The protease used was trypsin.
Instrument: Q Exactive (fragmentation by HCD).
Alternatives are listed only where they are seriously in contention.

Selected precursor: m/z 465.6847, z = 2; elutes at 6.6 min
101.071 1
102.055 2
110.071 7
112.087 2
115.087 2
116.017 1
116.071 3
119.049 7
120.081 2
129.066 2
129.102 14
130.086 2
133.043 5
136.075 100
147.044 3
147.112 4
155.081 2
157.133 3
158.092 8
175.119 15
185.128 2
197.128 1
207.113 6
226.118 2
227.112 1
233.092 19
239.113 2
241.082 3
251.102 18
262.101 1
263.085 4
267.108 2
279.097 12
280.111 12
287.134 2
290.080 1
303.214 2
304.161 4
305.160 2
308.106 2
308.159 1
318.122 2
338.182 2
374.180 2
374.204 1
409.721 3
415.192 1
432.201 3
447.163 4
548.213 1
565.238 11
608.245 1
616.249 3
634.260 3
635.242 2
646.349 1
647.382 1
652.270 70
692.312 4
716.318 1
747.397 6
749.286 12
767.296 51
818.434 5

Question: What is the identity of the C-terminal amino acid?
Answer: Arginine [R].

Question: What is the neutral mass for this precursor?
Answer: 929.355 Da, from (m/z − 1.00728) × 2.

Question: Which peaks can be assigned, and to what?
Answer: y1 +R at 175.119; y2 +E at 304.161; y4 +TC(cam) at 565.238; y5 +S at 652.270; y6 +D at 767.296; b2 +YD at 279.097; y1-NH3 at 158.092; y2-NH3 at 287.134; y3-NH3 at 447.163; y4-NH3 at 548.213; y5-H2O at 634.260; y5-NH3 at 635.242; y5-NH3^2 at 318.122; y6-H2O at 749.286; a2 at 251.102; internal C(cam)E at 290.080; imm(E) at 102.055; imm(R-NH3) at 112.087; imm(C(cam)) at 133.043; imm(Y) at 136.075

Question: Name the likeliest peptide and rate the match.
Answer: YDSTC(cam)ER (99%)